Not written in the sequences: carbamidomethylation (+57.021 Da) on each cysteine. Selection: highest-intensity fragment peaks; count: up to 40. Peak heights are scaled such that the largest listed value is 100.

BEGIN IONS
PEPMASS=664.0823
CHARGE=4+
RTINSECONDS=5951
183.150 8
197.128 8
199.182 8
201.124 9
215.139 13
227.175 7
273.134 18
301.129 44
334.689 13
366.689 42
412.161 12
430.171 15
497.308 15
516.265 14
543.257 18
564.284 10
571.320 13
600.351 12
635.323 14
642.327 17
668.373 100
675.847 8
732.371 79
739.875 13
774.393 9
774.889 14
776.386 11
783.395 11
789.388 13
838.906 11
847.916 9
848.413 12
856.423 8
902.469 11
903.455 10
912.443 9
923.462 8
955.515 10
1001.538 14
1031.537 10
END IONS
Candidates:
1. HYEIVFIVHPDQSEQVPAM(+15.99)IER | 99%
Mods: oxidation on M19
Calculated mass: 2652.3006 Da
Mass error: -0.2 ppm
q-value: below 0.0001
Precursor neutral mass: 2652.300 Da
Stretches of unproven order: H1-Y2, H9-D11, Q15-V16, M19-R22
Ion assignments:
- int. VP, 197.128
- a2, 273.134
- b2, 301.129
- y6-CH4SO 2+, 334.689
- y6 2+, 366.689
- b3-H2O, 412.161
- b3, 430.171
- b4, 543.257
- y4, 564.284
- y5-CH4SO, 571.320
- y5, 635.323
- b5, 642.327
- y6-CH4SO, 668.373
- b11 2+, 675.847
- y6, 732.371
- b12 2+, 739.875
- b13-H2O 2+, 774.393
- b13-NH3 2+, 774.889
- b13 2+, 783.395
- b6, 789.388
- b14-H2O 2+, 838.906
- b14 2+, 847.916
- b14 2+ M+1, 848.413
- b7, 902.469
- b8, 1001.538

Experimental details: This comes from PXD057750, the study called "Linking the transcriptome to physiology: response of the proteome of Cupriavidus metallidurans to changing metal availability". Species sampled: Cupriavidus metallidurans CH34. Experimental condition: medium: Tris-buffered mineral salt medium with sodium gluconate. Proteins were subjected to digestion with trypsin. Fragment spectra were generated by HCD and measured on Orbitrap Exploris 480.